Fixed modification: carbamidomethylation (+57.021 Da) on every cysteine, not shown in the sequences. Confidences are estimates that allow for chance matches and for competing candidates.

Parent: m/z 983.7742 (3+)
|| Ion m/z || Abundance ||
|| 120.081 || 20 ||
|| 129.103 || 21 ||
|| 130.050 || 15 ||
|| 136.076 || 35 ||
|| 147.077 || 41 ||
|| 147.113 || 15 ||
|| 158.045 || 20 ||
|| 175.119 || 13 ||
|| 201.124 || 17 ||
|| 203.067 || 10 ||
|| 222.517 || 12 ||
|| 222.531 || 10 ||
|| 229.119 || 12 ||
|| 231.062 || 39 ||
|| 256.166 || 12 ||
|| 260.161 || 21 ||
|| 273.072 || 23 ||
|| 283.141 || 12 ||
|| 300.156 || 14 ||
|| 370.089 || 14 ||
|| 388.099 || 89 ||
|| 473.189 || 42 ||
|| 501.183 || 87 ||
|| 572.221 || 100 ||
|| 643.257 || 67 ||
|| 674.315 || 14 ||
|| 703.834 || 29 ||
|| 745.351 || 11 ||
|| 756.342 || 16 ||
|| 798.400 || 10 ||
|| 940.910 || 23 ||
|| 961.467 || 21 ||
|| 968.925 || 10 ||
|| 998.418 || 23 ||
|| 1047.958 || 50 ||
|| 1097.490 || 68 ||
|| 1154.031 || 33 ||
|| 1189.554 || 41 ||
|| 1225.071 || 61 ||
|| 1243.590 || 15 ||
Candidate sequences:
* [Acetyl]-DDDIAALVVDNGSGMCKAGFAGDDAPRAV, 90%
Modified residues: acetylation on the N-terminus | Monoisotopic mass: 2948.3280 Da | Mass error: -9.2 ppm | Intensity explained: 76% | Bonds covered: 10 of 28 | Source protein: Actin, cytoplasmic 1 (ACTB, P60709) | Protein positions: 2-30 | Residues the ladder does not order: N11-V29
Marked peaks: y19++ at 940.910 | y20++ at 998.418 | y21++ at 1047.958 | y22++ at 1097.490 | y23++ at 1154.031 | y24++ at 1189.554 | y25++ at 1225.071 | b1 at 158.045 | b2 at 273.072 | b3 at 388.099 | b4 at 501.183 | b5 at 572.221 | b6 at 643.257 | b7 at 756.342 | b3-H2O at 370.089 | a1 at 130.050 | a4 at 473.189 | int. DI-CO at 201.124 | int. DD-CO at 203.067 | int. DI at 229.119 | int. DD at 231.062 | int. IAA at 256.166 | int. DIA at 300.156 | imm F at 120.081

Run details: organism=Homo sapiens. The sample: material: kidney tissue; method: LC-MS/MS, Q Exactive HF. The technique used to fragment the peptides was HCD.